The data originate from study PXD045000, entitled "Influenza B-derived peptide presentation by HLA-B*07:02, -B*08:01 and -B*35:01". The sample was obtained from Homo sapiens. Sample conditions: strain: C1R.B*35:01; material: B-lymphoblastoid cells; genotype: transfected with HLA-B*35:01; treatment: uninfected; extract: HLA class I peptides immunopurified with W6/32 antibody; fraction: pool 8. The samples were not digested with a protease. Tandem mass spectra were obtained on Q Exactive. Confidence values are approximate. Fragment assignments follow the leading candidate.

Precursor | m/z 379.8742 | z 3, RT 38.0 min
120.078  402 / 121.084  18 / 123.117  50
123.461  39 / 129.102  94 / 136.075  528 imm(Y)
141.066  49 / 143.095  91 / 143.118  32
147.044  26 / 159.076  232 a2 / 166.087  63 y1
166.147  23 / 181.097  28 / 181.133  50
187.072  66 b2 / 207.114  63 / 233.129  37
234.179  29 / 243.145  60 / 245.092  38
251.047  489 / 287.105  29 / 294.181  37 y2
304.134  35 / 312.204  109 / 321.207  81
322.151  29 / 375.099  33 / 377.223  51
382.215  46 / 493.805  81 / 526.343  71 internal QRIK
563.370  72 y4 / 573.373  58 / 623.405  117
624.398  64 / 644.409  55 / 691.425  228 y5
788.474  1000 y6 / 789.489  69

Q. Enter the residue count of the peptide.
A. 9 amino acid residues.

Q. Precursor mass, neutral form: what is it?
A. Result 1136.601 Da; calc: (m/z − 1.00728) × 3.

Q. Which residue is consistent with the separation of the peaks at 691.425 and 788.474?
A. That is a gap of 97.049, so it matches proline (P) (residue mass 97.053).

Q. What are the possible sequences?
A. DAYPQRIKF
Conf.: 0.99
Alternatives: none close

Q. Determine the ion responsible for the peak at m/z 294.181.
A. Identity of m/z 294.181: y2 - the last 2 residues (KF), charge 1+.

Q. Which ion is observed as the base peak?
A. m/z 788.474 is labelled y6, which refers to the last 6 residues (PQRIKF), charge 1+.

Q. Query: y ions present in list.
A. y1, y2, y4, y5 and y6.